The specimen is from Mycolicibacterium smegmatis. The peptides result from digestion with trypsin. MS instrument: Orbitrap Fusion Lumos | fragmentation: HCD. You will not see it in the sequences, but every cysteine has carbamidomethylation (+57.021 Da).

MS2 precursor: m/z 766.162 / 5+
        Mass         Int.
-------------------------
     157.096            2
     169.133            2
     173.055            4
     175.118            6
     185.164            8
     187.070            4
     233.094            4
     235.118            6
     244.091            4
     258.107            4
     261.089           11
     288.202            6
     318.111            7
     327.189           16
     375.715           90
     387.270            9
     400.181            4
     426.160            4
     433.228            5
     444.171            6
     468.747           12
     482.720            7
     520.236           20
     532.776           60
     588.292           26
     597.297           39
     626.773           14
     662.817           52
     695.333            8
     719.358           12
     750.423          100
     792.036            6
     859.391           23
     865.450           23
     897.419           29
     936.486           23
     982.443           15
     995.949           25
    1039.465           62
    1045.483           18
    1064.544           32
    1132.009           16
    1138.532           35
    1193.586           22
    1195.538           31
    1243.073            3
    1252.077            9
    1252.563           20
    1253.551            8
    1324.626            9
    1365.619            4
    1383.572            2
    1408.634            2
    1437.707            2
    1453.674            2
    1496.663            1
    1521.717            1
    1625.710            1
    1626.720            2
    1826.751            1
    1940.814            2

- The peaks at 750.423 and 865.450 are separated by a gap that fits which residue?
  gap=115.027; residue=aspartate (D); residue mass=115.027

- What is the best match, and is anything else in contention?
  VITHEDGTEGVLSDGDHVEVGDQLMEGAADPHEVLR
Match confidence: near certain
Runners-up: none in contention

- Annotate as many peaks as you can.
  750.423 y6, 375.715 y6^2+, 1039.465 b10, 532.776 y10^2+, 662.817 y12^2+, 597.297 y11^2+, 1138.532 b11, 1064.544 y10, 1195.538 b23^2+, 588.292 y11-H2O^2+, 995.949 b19^2+, 859.391 y24^3+, 936.486 y8, 865.450 y7, 1193.586 y11, 520.236 b10^2+, 1045.483 b20^2+, 327.189 y5^2+, 982.443 b9, 719.358 y13^2+, 468.747 y8^2+, 261.089 int(ME), 1252.077 b24^2+, 1324.626 y12, 387.270 y3, 185.164 a2, 695.333 b6, 318.111 int(MEG), 482.720 b9-H2O^2+, 175.118 y1, 288.202 y2, 235.118 int(PH), 792.036 y22^3+, 433.228 y7^2+, 173.055 int(DG), 258.107 int(EGA), 400.181 int(VGDQ), 244.091 int(DQ), 233.094 int(ME-CO), 187.070 int(EG), 1243.073 b24-H2O^2+, 1453.674 b14, 1626.720 b16 M+1, 157.096 int(GV), 1437.707 y13, 1625.710 b16

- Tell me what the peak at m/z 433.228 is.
  m/z 433.228 is due to y7^2+, that is, the last 7 residues (DPHEVLR), charge 2+.

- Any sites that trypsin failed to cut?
  Missed cleavages: none.

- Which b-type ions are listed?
  b6, b9, b10, b11, b14, b16, b19, b20, b23 and b24.